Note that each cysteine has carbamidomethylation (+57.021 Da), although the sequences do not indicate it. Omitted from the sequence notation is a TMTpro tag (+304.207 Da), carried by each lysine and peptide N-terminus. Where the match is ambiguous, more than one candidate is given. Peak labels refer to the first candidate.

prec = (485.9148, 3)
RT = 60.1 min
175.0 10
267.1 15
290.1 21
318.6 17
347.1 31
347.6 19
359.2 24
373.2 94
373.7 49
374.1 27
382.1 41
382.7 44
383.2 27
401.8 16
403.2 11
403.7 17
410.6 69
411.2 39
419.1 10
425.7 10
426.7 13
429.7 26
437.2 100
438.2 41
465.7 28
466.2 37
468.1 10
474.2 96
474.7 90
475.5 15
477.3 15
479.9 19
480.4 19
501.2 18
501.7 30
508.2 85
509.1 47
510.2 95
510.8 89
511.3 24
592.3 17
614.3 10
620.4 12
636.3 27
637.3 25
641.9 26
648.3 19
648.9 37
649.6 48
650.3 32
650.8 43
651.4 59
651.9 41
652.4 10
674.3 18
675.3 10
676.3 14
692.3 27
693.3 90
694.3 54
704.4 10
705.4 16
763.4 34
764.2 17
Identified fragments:
| m/z | ion |
|---|---|
| 175.0 | y1 +R |
| 290.1 | y2 +D |
| 437.2 | y3 +F |
| 508.2 | y4 +A |
| 636.3 | y5 +Q |
| 318.6 | y5 2+ |
| 693.3 | y6 +G |
| 347.1 | y6 2+ |
| 692.3 | b4 |
| 763.4 | b5 +A |
| 382.1 | b5 2+ |
| 410.6 | b6 2+ +G |
| 474.7 | b7 2+ +Q |
| 510.2 | b8 2+ +A |
| 674.3 | b4-H2O |
| 438.2 | y3 iso1 |
| 675.3 | b4-H2O iso1 |
ID: WGGSAGQAFDR (0.99)
Elemental formula: C58[13C]7H95N17[15N]2O19 | Mass error: -0.1 ppm | Intensity explained: 37% | Backbone bonds with an ion: 7 of 10 | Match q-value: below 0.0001 | Protein: Aminopeptidase Y (Arg, Lys, Leu preference) (KY5_6276c, A0A291QII5) | Location: 278-288 | Precursor neutral mass: 1454.723 Da | Stretches of unproven order: W1-S4

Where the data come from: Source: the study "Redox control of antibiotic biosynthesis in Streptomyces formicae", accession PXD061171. This sample is of Streptomyces formicae origin. Digested with trypsin. Mass spectrometer: Orbitrap Eclipse. Fragmentation method: CID. The fragment scans are low resolution (about ±0.5 m/z).